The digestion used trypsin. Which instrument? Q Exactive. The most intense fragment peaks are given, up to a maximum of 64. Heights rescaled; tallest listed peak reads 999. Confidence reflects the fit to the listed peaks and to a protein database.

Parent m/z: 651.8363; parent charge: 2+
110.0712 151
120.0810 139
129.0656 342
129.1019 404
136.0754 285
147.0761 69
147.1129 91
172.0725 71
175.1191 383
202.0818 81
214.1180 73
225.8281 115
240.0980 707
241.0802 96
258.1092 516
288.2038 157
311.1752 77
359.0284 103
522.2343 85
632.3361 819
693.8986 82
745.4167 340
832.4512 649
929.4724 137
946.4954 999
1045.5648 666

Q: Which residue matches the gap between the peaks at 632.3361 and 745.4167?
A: Peak-to-peak difference 113.0806; matches leucine or isoleucine (L/I), residue mass 113.0841.

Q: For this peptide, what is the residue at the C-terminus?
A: R, that is, arginine.

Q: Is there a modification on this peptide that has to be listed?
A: Modifications to report: none.

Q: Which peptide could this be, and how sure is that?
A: EQVNSLSQELR
Confidence: almost certain, 99%
Next best: none in contention

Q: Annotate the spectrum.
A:
y1+ 175.12
y2+ 288.20
y5+ 632.34
y6+ 745.42
y7+ 832.45
y8+ 946.50
y9+ 1045.56
b2+ 258.11
y8-NH3+ 929.47
b2-H2O+ 240.10
b2-NH3+ 241.08
internal-NS 202.08
internal-VN 214.12

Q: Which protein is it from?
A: Citrate synthase (LOC101249011, A0A3Q7EHA9), residues 139 to 149.

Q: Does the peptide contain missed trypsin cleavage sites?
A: No missed cleavages.

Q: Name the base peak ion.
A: The ion y8+ gives the peak at m/z 946.4954; it corresponds to the last 8 residues (NSLSQELR), charge 1+.